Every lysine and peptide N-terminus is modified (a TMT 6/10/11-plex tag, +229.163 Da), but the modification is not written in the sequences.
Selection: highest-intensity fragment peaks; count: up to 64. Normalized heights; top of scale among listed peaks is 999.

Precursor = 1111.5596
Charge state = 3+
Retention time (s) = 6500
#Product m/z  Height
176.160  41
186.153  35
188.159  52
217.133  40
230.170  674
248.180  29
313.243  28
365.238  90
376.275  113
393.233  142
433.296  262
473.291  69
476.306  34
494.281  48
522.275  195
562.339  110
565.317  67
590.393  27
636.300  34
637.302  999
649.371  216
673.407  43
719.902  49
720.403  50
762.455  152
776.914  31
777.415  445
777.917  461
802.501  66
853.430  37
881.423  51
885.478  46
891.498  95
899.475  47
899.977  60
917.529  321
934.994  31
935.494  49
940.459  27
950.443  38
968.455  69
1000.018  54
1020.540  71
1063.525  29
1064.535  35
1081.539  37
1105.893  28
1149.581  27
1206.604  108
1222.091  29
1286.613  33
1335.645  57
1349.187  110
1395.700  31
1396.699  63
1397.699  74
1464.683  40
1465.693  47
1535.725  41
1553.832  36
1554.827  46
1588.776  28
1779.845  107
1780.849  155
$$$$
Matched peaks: cleaved tag at 230.170 | a1 at 365.238 | y1 at 376.275 | b1 at 393.233 | y2 at 433.296 | internal-KD at 473.291 | a2 at 494.281 | b2 at 522.275 | y3 at 562.339 | b3 at 637.302 | y4 at 649.371 | internal-SIKD at 673.407 | b8++ at 719.902 | b8++ isotope at 720.403 | y5 at 762.455 | b9++ at 777.415 | b9++ isotope at 777.917 | internal-PFSIK at 802.501 | a5 at 853.430 | b5 at 881.423 | y6 at 891.498 | b11++ at 899.475 | b11++ isotope at 899.977 | internal-PFSIKD at 917.529 | b12++ at 934.994 | b12++ isotope at 935.494 | a6 at 940.459 | b6-H2O at 950.443 | b6 at 968.455 | y7 at 1020.540 | b7-H2O at 1063.525 | b7-H2O isotope at 1064.535 | b7 at 1081.539 | parent-NH3+++ at 1105.893 | y8 at 1149.581 | y9 at 1206.604 | y10 at 1335.645 | y21-NH3++ at 1397.699 | y11 at 1464.683 | y11 isotope at 1465.693 | y12 at 1535.725 | b9 at 1553.832 | b9 isotope at 1554.827 | y14 at 1779.845 | y14 isotope at 1780.849
Proposed peptides:
  YEDPFSIKDPFAEEGEEELSEGK (0.99)
Molecular formula: C141[13C]12H229N28[15N]3O51
Theoretical neutral mass: 3331.6592 Da
Error: -0.7 ppm
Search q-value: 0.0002
Taxon: Drosophila melanogaster
Observed mass: 3331.657 Da
Residues the ladder does not order: P4-F5, P10-F11

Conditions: The sample was prepared from Drosophila melanogaster. Experimental condition: run type: fraction series; strain: w1118; material: thorax (skeletal muscle), male; mixed conditions: age 1 week and 8 weeks; fraction: 8. Proteolysis: trypsin. The mass spectrometer used was Orbitrap Fusion, with HCD as the fragmentation method.